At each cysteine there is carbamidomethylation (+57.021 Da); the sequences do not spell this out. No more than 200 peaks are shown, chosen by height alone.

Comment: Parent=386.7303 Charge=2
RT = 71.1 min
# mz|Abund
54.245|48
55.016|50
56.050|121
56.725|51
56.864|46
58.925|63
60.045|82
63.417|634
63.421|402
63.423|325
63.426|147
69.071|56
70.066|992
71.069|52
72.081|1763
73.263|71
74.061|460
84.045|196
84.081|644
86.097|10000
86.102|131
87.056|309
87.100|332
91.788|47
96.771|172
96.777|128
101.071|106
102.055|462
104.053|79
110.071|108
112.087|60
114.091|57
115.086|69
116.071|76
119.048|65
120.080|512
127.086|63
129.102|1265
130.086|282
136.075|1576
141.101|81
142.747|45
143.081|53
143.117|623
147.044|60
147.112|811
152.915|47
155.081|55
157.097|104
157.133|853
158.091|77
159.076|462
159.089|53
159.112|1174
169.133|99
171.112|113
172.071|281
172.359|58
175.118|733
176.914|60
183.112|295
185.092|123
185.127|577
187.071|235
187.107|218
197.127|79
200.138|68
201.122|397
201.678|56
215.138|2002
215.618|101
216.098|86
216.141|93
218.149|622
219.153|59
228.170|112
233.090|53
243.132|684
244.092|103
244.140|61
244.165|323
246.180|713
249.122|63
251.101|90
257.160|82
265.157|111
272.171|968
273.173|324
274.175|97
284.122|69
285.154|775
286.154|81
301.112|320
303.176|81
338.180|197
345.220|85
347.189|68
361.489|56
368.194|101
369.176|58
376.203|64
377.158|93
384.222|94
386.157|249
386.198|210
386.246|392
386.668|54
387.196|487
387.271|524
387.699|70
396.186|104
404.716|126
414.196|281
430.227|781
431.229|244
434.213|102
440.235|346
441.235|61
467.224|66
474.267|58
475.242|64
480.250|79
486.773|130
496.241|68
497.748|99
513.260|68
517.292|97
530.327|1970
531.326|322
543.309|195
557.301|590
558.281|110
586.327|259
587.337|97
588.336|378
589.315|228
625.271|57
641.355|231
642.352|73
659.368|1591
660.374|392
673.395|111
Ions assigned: 72.081 -> imm. V | 84.045 -> imm. E-H2O | 84.081 -> imm. K-NH3 | 86.097 -> imm. L/I | 87.056 -> imm. N | 87.100 -> imm. L/I isotope | 102.055 -> imm. E | 129.102 -> y1-H2O | 130.086 -> y1-NH3 | 147.112 -> y1 | 159.076 -> internal-EG-CO | 172.071 -> internal-GN | 187.071 -> internal-EG | 215.138 -> a2 | 216.141 -> a2 isotope | 228.170 -> y2-H2O | 243.132 -> b2 | 246.180 -> y2 | 285.154 -> internal-GNI | 286.154 -> internal-GNI isotope | 301.112 -> internal-EGN | 384.222 -> internal-GNIV | 386.198 -> a4 | 396.186 -> b4-H2O | 414.196 -> b4 | 530.327 -> y5 | 531.326 -> y5 isotope | 641.355 -> y6-H2O | 659.368 -> y6 | 660.374 -> y6 isotope
Putative peptide: LEGNIVK
Assignment confidence: 0.80
Other possibilities: LEGNLVK [0.15]
Observed mass: 771.446 Da

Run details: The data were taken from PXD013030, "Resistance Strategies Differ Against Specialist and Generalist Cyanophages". Sample details: organism: Synechococcus; treatment: cyanophage infection. The peptides result from digestion with trypsin. Instrument: Q Exactive (fragmentation by HCD).